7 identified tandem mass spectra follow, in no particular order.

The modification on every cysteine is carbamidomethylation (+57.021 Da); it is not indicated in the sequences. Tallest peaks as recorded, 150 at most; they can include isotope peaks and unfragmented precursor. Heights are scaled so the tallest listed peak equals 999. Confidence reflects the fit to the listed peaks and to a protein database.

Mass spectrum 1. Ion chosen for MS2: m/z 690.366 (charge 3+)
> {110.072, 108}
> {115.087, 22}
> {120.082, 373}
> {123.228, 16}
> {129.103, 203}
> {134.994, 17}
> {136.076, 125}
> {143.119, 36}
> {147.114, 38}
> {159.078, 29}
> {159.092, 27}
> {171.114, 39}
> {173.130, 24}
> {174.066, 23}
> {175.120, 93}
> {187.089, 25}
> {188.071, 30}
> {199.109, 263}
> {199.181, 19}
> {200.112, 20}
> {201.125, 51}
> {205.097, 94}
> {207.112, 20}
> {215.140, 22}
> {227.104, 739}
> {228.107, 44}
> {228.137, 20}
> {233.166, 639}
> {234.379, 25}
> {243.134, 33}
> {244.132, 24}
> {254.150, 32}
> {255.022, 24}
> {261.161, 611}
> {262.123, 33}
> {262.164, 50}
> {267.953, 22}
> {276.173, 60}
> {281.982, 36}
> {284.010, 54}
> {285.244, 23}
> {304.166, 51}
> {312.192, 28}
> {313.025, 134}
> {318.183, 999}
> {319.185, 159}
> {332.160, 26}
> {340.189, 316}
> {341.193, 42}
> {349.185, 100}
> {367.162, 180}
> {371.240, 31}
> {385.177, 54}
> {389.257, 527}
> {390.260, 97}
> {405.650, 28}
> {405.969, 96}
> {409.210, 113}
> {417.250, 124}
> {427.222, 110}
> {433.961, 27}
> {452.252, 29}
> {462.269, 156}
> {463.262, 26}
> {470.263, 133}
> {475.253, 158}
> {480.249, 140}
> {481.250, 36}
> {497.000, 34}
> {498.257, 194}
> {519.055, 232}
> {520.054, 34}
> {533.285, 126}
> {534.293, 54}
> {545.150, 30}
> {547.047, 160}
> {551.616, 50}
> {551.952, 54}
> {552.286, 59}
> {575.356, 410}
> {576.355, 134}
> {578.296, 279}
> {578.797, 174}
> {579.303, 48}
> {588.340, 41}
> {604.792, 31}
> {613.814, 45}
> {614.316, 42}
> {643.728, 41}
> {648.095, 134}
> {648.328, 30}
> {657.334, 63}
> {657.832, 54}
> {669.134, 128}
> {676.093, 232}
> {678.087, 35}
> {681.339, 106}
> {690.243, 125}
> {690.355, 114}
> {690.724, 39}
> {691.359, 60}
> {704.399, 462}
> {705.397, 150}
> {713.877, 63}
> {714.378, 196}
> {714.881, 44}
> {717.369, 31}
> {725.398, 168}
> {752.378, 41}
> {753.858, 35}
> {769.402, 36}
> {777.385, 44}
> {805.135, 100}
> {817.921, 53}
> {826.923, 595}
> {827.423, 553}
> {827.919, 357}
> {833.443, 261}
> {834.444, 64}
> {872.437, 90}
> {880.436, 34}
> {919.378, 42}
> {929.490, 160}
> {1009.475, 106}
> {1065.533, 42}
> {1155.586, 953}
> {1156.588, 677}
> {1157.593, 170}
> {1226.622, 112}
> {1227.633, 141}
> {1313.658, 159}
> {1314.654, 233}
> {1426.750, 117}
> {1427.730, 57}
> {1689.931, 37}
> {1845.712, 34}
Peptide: LFGVPELSAPEGFHIAQEK - near certain
Calculated monoisotopic mass: 2068.0629 Da | Matched intensity: 66%
Explained peaks: [(110.07, "imm H"), (120.08, "imm F"), (129.10, "y1-18"), (147.11, "y1"), (159.08, "SA internal"), (173.13, "LS-28 internal"), (199.11, "PE-28 internal"), (200.11, "PE-28 internal iso1"), (201.13, "LS internal"), (205.10, "FG internal"), (215.14, "EL-28 internal"), (227.10, "PE internal"), (228.11, "PE internal iso1"), (233.17, "a2"), (243.13, "EL internal"), (254.15, "GVP internal"), (261.16, "b2"), (262.16, "b2 iso1"), (304.17, "FGV internal"), (318.18, "b3"), (319.19, "b3 iso1"), (340.19, "PEL internal"), (341.19, "PEL internal iso1"), (385.18, "SAPE internal"), (389.26, "a4"), (390.26, "a4 iso1"), (417.25, "b4"), (427.22, "PELS internal"), (475.25, "y4"), (498.26, "PELSA internal"), (578.30, "y10^2"), (578.80, "y10^2 iso1"), (579.30, "y10^2 iso2"), (588.34, "y5"), (613.81, "y11^2"), (614.32, "y11^2 iso1"), (648.33, "y12-18^2"), (657.33, "y12^2"), (657.83, "y12^2 iso1"), (681.34, "PEGFHI internal"), (713.88, "y13^2"), (725.40, "y6"), (817.92, "y15-18^2"), (826.92, "y15^2"), (827.42, "y15^2 iso1"), (827.92, "y15^2 iso2"), (833.44, "b16^2"), (929.49, "y8"), (1155.59, "y10"), (1156.59, "y10 iso1"), (1157.59, "y10 iso2"), (1226.62, "y11"), (1227.63, "y11 iso1"), (1313.66, "y12"), (1314.65, "y12 iso1"), (1426.75, "y13")]

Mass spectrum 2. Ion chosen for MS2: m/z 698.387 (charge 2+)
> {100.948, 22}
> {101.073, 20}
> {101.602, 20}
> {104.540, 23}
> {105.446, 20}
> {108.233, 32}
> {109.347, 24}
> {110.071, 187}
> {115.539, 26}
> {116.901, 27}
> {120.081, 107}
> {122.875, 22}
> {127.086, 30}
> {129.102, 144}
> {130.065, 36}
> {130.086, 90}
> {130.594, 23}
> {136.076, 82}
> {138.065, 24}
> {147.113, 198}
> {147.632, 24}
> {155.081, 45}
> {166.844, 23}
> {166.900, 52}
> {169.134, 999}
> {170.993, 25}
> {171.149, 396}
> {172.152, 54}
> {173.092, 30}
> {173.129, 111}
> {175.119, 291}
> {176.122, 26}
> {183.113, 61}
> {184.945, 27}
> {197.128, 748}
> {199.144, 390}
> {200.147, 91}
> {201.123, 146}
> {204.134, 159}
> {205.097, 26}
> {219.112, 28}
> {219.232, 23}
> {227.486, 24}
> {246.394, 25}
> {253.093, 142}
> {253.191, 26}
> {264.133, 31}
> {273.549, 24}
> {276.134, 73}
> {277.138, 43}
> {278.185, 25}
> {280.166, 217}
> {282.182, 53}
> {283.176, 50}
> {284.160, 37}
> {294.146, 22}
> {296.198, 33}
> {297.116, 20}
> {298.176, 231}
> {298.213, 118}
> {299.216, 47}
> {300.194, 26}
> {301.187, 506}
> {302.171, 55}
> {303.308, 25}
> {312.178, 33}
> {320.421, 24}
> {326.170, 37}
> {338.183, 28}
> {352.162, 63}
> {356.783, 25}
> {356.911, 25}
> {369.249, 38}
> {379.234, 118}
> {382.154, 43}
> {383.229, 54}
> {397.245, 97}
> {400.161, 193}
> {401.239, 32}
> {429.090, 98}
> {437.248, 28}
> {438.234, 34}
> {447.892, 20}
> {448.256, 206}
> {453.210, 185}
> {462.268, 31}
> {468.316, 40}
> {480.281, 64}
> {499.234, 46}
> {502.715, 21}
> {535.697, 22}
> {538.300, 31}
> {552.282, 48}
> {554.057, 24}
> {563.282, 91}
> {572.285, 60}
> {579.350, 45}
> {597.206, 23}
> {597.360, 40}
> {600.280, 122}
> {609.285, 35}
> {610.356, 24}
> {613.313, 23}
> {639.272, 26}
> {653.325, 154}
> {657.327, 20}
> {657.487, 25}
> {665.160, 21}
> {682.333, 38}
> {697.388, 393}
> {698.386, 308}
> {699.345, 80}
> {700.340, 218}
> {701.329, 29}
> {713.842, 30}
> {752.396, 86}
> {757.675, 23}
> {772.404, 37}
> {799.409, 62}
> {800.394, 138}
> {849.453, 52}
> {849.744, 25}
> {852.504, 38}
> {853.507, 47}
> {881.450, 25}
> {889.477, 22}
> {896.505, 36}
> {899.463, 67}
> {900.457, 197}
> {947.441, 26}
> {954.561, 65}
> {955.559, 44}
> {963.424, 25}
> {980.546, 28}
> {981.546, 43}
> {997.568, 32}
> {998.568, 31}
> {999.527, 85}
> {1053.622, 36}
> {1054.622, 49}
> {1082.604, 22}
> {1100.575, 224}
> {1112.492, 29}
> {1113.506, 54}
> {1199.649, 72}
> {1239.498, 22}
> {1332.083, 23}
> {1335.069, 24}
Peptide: VPVTVTVHDFPGK - near certain
Calculated monoisotopic mass: 1394.7558 Da | Matched intensity: 56%
Explained peaks: [(110.07, "imm H"), (120.08, "imm F"), (127.09, "PG-28 internal"), (129.10, "y1-18"), (130.09, "y1-17"), (147.11, "y1"), (155.08, "PG internal"), (169.13, "a2"), (173.13, "VT-28 internal"), (183.11, "VT-18 internal"), (197.13, "b2"), (201.12, "VT internal"), (204.13, "y2"), (253.09, "HD internal"), (278.19, "b3-18"), (280.17, "PVT-18 internal"), (282.18, "VTV-18 internal"), (283.18, "y3-18"), (284.16, "y3-17"), (296.20, "b3"), (298.18, "PVT internal"), (300.19, "VTV internal"), (301.19, "y3"), (302.17, "TVT internal"), (338.18, "TVH internal"), (352.16, "VHD internal"), (369.25, "a4"), (379.23, "b4-18"), (397.25, "b4"), (400.16, "HDF internal"), (401.24, "VTVT internal"), (437.25, "VTVH internal"), (448.26, "y4"), (453.21, "TVHD internal"), (499.23, "VHDF internal"), (563.28, "y5"), (579.35, "b6-18"), (597.36, "b6"), (682.33, "y6-18"), (698.39, "parent^2"), (700.34, "y6"), (799.41, "y7"), (900.46, "y8"), (999.53, "y9"), (1100.58, "y10"), (1199.65, "y11")]

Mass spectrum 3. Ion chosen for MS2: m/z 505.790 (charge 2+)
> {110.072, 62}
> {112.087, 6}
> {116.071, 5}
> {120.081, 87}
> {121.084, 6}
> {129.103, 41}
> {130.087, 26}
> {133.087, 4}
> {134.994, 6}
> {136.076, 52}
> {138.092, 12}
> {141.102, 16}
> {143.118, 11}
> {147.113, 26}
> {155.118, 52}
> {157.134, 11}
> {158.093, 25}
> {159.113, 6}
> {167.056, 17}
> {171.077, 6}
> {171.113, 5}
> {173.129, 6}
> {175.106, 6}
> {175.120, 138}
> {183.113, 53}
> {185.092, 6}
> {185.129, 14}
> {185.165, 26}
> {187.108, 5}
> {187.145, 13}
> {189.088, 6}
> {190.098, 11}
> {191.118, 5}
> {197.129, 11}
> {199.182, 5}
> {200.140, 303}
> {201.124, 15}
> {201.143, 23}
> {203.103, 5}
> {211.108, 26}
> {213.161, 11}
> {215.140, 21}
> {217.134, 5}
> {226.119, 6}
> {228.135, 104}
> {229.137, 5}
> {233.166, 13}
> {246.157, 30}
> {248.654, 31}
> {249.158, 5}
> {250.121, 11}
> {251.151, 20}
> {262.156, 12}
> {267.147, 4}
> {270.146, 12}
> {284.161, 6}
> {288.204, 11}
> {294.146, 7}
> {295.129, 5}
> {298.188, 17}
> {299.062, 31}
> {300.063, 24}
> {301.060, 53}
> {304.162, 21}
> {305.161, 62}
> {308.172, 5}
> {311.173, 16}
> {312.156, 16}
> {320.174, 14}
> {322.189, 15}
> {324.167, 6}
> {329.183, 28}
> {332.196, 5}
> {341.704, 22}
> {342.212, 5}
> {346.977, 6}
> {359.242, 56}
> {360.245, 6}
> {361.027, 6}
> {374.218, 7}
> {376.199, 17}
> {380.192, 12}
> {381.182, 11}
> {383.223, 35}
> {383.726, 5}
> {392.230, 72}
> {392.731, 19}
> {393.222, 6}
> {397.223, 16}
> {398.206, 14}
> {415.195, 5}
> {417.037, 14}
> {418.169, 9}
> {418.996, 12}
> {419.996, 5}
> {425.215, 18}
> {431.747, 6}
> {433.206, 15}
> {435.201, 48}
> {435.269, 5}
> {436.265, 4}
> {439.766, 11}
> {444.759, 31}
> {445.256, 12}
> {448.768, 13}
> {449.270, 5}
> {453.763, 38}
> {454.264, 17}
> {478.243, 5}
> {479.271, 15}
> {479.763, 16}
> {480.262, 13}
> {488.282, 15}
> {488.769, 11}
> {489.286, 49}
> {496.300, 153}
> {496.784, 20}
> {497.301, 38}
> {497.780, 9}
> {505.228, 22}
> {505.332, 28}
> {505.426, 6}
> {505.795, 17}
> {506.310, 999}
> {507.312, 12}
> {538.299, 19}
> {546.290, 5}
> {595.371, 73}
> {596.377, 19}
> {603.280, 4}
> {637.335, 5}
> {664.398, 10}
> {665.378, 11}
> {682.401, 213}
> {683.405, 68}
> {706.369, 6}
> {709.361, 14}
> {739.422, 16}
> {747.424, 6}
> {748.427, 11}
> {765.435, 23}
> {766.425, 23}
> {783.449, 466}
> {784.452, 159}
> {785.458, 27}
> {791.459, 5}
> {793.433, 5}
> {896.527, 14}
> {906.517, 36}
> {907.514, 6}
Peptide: NLTSVHLAR - very likely
Calculated monoisotopic mass: 1009.5669 Da | Matched intensity: 51%
Explained peaks: [(110.07, "imm H"), (112.09, "imm R-17"), (157.13, "LA-28 internal"), (158.09, "y1-17"), (159.11, "SV-28 internal"), (171.08, "TS-18 internal"), (175.12, "y1"), (185.13, "LA internal"), (187.11, "SV internal"), (187.15, "LT-28 internal"), (189.09, "TS internal"), (197.13, "LT-18 internal"), (200.14, "a2"), (201.14, "a2 iso1"), (211.11, "b2-17"), (215.14, "LT internal"), (228.14, "b2"), (229.14, "b2 iso1"), (246.16, "y2"), (248.65, "y4^2"), (249.16, "y4^2 iso1"), (251.15, "HL internal"), (298.19, "y5^2"), (311.17, "b3-18"), (312.16, "b3-17"), (322.19, "HLA internal"), (324.17, "SVH internal"), (329.18, "b3"), (341.70, "y6^2"), (342.21, "y3-17"), (359.24, "y3"), (360.25, "y3 iso1"), (392.23, "y7^2"), (392.73, "y7^2 iso1"), (398.21, "b4-18"), (425.22, "TSVH internal"), (439.77, "y8-18^2"), (448.77, "y8^2"), (449.27, "y8^2 iso1"), (479.27, "y4-17"), (496.30, "y4"), (496.78, "parent-18^2"), (497.30, "y4 iso1"), (505.80, "parent^2"), (595.37, "y5"), (596.38, "y5 iso1"), (664.40, "y6-18"), (665.38, "y6-17"), (682.40, "y6"), (683.41, "y6 iso1"), (747.42, "b7-18"), (765.44, "b7"), (766.43, "y7-17"), (783.45, "y7"), (784.45, "y7 iso1"), (785.46, "y7 iso2"), (896.53, "y8")]

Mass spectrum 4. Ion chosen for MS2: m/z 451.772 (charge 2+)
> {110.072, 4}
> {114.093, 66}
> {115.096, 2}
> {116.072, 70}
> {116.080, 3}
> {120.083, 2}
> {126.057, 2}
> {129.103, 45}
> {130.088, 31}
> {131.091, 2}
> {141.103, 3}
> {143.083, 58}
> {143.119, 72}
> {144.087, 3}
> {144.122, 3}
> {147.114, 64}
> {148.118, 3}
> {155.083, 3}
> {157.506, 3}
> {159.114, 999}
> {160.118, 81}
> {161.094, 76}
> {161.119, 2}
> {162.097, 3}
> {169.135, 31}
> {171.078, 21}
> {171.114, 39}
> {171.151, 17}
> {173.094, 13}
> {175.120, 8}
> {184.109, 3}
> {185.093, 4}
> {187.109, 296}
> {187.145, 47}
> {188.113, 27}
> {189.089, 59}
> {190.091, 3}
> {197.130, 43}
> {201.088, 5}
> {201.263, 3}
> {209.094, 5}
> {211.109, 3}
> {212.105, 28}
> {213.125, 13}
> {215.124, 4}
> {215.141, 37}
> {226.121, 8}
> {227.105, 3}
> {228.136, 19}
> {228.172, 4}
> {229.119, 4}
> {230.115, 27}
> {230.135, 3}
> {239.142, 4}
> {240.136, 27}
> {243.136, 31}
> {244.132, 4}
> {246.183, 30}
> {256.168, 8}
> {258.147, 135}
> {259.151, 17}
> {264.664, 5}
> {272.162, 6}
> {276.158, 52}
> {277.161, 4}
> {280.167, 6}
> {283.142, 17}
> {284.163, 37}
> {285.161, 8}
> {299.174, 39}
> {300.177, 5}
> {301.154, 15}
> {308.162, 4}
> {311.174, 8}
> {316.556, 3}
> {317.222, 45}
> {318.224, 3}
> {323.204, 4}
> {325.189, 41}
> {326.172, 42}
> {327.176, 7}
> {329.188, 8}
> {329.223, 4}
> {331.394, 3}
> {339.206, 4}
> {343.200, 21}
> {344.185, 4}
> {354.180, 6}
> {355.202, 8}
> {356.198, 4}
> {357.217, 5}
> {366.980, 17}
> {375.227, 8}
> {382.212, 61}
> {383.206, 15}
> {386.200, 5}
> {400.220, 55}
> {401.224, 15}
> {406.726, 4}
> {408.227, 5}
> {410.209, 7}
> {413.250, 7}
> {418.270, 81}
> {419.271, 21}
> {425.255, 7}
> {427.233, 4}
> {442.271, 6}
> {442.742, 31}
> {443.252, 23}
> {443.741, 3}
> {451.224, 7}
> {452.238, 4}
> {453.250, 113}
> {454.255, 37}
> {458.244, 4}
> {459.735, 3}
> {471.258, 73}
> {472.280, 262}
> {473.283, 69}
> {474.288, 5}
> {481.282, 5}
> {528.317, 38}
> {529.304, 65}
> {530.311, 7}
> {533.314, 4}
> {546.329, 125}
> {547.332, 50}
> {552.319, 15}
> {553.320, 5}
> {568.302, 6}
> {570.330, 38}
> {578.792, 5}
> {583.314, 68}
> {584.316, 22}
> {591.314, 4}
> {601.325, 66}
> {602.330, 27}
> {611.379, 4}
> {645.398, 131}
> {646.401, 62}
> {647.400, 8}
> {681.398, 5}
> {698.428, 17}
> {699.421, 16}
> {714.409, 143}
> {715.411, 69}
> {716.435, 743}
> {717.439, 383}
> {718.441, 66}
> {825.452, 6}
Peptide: SVAVQTAVK - near certain
Calculated monoisotopic mass: 901.5233 Da | Matched intensity: 64%
Explained peaks: [(129.10, "y1-18"), (130.09, "y1-17"), (131.09, "y1-17 iso1"), (143.12, "VA-28 internal"), (144.12, "VA-28 internal iso1"), (147.11, "y1"), (148.12, "y1 iso1"), (155.08, "TA-18 internal"), (159.11, "a2"), (160.12, "a2 iso1"), (171.11, "VA internal"), (173.09, "TA internal"), (187.11, "b2"), (188.11, "b2 iso1"), (212.11, "QT-18 internal"), (228.14, "VQ internal"), (228.17, "y2-18"), (230.12, "QT internal"), (240.14, "b3-18"), (246.18, "y2"), (258.15, "b3"), (259.15, "b3 iso1"), (264.66, "y5-18^2"), (272.16, "TAV internal"), (283.14, "QTA-18 internal"), (299.17, "AVQ internal"), (300.18, "AVQ internal iso1"), (301.15, "QTA internal"), (311.17, "VQT-18 internal"), (317.22, "y3"), (318.22, "y3 iso1"), (323.20, "y6^2"), (329.19, "VQT internal"), (329.22, "a4"), (339.21, "b4-18"), (357.22, "b4"), (400.22, "AVQT internal"), (401.22, "AVQT internal iso1"), (418.27, "y4"), (419.27, "y4 iso1"), (528.32, "y5-18"), (529.30, "y5-17"), (530.31, "y5-17 iso1"), (546.33, "y5"), (547.33, "y5 iso1"), (645.40, "y6"), (646.40, "y6 iso1"), (647.40, "y6 iso2"), (698.43, "y7-18"), (716.44, "y7"), (717.44, "y7 iso1"), (718.44, "y7 iso2")]

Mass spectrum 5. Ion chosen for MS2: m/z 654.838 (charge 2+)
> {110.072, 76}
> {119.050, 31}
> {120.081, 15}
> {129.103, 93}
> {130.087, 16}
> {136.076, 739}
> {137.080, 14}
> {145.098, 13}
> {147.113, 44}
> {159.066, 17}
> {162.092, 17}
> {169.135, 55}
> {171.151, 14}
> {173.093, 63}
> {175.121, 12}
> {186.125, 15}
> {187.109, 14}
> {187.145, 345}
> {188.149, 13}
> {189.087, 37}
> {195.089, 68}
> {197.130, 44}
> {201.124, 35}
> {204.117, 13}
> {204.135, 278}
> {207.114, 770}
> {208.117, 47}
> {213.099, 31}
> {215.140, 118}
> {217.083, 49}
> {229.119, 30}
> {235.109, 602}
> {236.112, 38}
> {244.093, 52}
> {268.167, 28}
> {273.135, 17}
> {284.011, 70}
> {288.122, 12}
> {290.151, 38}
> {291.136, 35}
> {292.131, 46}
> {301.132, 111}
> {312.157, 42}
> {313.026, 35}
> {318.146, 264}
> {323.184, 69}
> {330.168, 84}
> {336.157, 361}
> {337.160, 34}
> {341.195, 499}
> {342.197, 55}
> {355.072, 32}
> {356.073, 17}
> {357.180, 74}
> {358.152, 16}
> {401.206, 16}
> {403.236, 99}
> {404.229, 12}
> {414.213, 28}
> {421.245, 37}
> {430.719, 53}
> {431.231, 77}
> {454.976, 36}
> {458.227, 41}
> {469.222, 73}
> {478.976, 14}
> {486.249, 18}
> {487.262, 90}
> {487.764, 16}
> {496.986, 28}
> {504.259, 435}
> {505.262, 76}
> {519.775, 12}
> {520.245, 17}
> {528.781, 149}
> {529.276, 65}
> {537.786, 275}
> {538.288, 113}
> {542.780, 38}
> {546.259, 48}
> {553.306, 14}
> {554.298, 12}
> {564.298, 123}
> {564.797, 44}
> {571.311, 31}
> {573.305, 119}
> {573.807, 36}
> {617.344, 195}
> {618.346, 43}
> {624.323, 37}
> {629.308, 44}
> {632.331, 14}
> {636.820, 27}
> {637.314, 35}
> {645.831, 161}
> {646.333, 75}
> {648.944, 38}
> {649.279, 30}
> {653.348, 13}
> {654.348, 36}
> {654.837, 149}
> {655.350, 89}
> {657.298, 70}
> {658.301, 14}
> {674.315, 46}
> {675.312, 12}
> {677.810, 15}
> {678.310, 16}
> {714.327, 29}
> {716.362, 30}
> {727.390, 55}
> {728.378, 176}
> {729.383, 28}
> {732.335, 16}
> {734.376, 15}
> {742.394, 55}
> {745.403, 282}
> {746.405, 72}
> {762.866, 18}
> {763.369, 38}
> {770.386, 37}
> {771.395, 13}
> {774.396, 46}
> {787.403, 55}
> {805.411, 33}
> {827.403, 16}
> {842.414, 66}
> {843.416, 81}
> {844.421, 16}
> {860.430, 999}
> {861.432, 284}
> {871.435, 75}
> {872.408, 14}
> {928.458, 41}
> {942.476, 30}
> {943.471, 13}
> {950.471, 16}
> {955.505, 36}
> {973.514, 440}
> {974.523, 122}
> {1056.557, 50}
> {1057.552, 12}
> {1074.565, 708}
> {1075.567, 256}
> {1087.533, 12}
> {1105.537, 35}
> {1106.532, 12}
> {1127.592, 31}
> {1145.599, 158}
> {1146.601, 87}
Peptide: YATLDQIYHGK - near certain
Calculated monoisotopic mass: 1307.6510 Da | Matched intensity: 84%
Explained peaks: [(110.07, "imm H"), (129.10, "y1-18"), (130.09, "y1-17"), (136.08, "imm Y"), (137.08, "imm Y iso1"), (145.10, "AT-28 internal"), (147.11, "y1"), (173.09, "AT internal"), (186.13, "y2-18"), (187.11, "y2-17"), (187.15, "TL-28 internal"), (188.15, "TL-28 internal iso1"), (195.09, "HG internal"), (197.13, "TL-18 internal"), (201.12, "LD-28 internal"), (204.14, "y2"), (207.11, "a2"), (208.12, "a2 iso1"), (215.14, "TL internal"), (229.12, "LD internal"), (235.11, "b2"), (236.11, "b2 iso1"), (244.09, "DQ internal"), (273.14, "YH-28 internal"), (301.13, "YH internal"), (312.16, "TLD-18 internal"), (318.15, "b3-18"), (323.18, "y3-18"), (330.17, "TLD internal"), (336.16, "b3"), (337.16, "b3 iso1"), (341.20, "y3"), (342.20, "y3 iso1"), (357.18, "LDQ internal"), (358.15, "YHG internal"), (401.21, "ATLD internal"), (414.21, "IYH internal"), (430.72, "y7^2"), (431.23, "b4-18"), (458.23, "TLDQ internal"), (486.25, "y4-18"), (487.26, "y8^2"), (487.76, "y8^2 iso1"), (504.26, "y4"), (505.26, "y4 iso1"), (520.25, "DQIY internal"), (528.78, "y9-18^2"), (529.28, "y9-17^2"), (537.79, "y9^2"), (538.29, "y9^2 iso1"), (546.26, "b5-18"), (564.30, "y10-18^2"), (564.80, "y10-18^2 iso1"), (573.31, "y10^2"), (573.81, "y10^2 iso1"), (617.34, "y5"), (618.35, "y5 iso1"), (645.83, "parent-18^2"), (646.33, "parent-18^2 iso1"), (654.84, "parent^2"), (674.32, "b6-18"), (728.38, "y6-17"), (729.38, "y6-17 iso1"), (745.40, "y6"), (746.41, "y6 iso1"), (787.40, "b7-18"), (805.41, "b7"), (842.41, "y7-18"), (860.43, "y7"), (861.43, "y7 iso1"), (950.47, "b8-18"), (955.51, "y8-18"), (973.51, "y8"), (974.52, "y8 iso1"), (1056.56, "y9-18"), (1057.55, "y9-18 iso1"), (1074.57, "y9"), (1075.57, "y9 iso1"), (1087.53, "b9-18"), (1105.54, "b9"), (1106.53, "b9 iso1"), (1127.59, "y10-18"), (1145.60, "y10"), (1146.60, "y10 iso1")]

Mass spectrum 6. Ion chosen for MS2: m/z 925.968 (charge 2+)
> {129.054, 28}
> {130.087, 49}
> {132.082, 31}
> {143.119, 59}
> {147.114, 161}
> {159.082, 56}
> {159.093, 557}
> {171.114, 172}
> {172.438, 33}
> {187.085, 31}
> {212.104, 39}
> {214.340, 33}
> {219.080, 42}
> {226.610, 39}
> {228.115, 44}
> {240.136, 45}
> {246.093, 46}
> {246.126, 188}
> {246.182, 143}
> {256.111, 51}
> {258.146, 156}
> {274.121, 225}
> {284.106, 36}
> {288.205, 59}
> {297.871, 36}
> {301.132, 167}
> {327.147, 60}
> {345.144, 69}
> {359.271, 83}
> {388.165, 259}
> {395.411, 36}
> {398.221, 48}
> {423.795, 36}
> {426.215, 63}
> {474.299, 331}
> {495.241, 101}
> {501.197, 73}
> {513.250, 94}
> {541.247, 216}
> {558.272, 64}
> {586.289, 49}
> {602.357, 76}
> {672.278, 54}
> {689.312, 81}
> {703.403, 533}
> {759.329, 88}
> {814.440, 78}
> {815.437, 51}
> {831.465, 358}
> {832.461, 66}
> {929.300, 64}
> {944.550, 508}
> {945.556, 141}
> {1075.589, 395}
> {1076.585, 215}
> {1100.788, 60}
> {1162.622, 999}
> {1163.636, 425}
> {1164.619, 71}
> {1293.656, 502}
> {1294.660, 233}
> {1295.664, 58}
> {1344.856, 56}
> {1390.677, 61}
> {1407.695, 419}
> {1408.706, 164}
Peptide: VASWNMSMLQTQDLVK - near certain
Calculated monoisotopic mass: 1849.9066 Da | Matched intensity: 83%
Explained peaks: [(130.09, "y1-17"), (143.12, "a2"), (147.11, "y1"), (159.09, "imm W"), (171.11, "b2"), (219.08, "MS internal"), (240.14, "b3-18"), (246.09, "NM internal"), (246.13, "SW-28 internal"), (246.18, "y2"), (256.11, "SW-18 internal"), (258.15, "b3"), (274.12, "SW internal"), (301.13, "WN internal"), (345.14, "TQD internal"), (359.27, "y3"), (388.17, "SWN internal"), (426.22, "b4-18"), (474.30, "y4"), (541.25, "b5-17"), (558.27, "b5"), (602.36, "y5"), (672.28, "b6-17"), (689.31, "b6"), (703.40, "y6"), (759.33, "b7-17"), (814.44, "y7-17"), (815.44, "y7-17 iso1"), (831.47, "y7"), (832.46, "y7 iso1"), (944.55, "y8"), (945.56, "y8 iso1"), (1075.59, "y9"), (1076.59, "y9 iso1"), (1162.62, "y10"), (1293.66, "y11"), (1294.66, "y11 iso1"), (1295.66, "y11 iso2"), (1390.68, "y12-17"), (1407.70, "y12"), (1408.71, "y12 iso1")]

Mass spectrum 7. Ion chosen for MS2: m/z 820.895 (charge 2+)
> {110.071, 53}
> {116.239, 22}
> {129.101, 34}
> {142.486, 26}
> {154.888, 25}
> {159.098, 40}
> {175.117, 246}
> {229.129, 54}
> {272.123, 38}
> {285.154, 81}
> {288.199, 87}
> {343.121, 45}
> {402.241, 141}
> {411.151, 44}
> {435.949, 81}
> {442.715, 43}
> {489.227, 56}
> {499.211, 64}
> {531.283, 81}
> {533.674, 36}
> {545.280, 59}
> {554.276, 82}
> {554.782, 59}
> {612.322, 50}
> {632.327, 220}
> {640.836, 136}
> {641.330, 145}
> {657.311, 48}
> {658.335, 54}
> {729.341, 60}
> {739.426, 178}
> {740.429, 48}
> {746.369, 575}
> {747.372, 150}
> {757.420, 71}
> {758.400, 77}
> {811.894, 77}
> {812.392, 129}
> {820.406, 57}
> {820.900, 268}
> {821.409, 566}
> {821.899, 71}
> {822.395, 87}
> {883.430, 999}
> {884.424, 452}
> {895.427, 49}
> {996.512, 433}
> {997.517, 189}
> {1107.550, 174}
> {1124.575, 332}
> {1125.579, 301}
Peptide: ASSDGVQIHNTENIR - near certain
Calculated monoisotopic mass: 1639.7914 Da | Matched intensity: 68%
Explained peaks: [(110.07, "imm H"), (175.12, "y1"), (272.12, "DGV internal"), (285.15, "GVQ internal"), (288.20, "y2"), (343.12, "b4-18"), (402.24, "y3"), (499.21, "b6-18"), (531.28, "y4"), (554.28, "y9-17^2"), (554.78, "y9-17^2 iso1"), (612.32, "y10^2"), (632.33, "y5"), (640.84, "y11^2"), (729.34, "y6-17"), (746.37, "y6"), (747.37, "y6 iso1"), (811.89, "parent-18^2"), (812.39, "parent-17^2"), (820.90, "parent^2"), (883.43, "y7"), (895.43, "b9"), (996.51, "y8"), (997.52, "y8 iso1"), (1107.55, "y9-17"), (1124.58, "y9"), (1125.58, "y9 iso1")]

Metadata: The sample derives from Homo sapiens. The method of fragmentation was HCD.